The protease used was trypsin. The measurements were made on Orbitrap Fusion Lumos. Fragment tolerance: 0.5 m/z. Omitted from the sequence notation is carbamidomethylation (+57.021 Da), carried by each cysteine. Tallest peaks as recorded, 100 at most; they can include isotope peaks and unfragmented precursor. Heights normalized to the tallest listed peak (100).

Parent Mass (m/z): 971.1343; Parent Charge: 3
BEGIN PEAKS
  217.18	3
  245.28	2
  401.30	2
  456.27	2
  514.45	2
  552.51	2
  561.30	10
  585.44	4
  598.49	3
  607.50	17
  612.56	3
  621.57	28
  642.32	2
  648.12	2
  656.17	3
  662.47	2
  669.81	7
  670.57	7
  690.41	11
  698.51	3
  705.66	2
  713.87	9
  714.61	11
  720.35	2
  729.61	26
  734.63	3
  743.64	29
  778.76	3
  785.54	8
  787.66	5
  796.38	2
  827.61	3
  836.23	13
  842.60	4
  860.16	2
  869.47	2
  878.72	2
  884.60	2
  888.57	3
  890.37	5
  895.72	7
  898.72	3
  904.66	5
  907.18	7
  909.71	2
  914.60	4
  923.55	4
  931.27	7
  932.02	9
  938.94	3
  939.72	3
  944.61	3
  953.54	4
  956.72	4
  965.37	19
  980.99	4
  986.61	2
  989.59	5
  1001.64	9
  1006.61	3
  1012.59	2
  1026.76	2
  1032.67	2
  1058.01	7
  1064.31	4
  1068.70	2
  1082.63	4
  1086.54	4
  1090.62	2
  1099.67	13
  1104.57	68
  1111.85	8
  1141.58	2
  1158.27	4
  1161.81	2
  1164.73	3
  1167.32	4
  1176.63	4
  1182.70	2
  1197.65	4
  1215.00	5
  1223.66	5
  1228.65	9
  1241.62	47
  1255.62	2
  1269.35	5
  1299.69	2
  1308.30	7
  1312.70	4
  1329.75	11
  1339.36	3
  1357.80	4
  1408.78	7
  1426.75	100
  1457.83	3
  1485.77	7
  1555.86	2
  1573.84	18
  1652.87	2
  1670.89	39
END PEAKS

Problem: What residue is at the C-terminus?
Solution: Proline, P.

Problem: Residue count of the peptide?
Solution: Residue count: 26.

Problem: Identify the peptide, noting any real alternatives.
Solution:
- AFRADEPTTDHPFPTEQGESIALREP (high)

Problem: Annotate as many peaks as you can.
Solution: y13 1426.75; b10 1104.57; b11 1241.62; y15 1670.89; b13++ 743.64; b11++ 621.57; precursor-H2O+++ 965.37; y14 1573.84; y15++ 836.23; y10 1099.67; b6 690.41; y12 1329.75; b5 561.30; y13++ 713.87; y11 1228.65; y7 785.54; b16++ 907.18; y13-H2O 1408.78; b13 1485.77; y16++ 904.66; b9 989.59; b11-H2O 1223.66; y23++ 1269.35; y5 585.44; b10-H2O 1086.54; b15++ 842.60; y10-NH3 1082.63; y8 914.60; y12-NH3 1312.70; b8 888.57; y6 698.51; y15-H2O 1652.87; y4 514.45; y2 245.28; y3 401.30

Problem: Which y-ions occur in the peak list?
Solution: y2, y3, y4, y5, y6, y7, y8, y10, y11, y12, y13, y14, y15, y16 and y23.

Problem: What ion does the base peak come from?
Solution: m/z: 1426.75 | Ion: y13 | Description: the last 13 residues (PTEQGESIALREP), charge 1+

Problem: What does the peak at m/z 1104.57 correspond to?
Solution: m/z 1104.57 is identified as b10, representing the first 10 residues (AFRADEPTTD), charge 1+.

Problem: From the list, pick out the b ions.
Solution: b5, b6, b8, b9, b10, b11, b13, b15 and b16.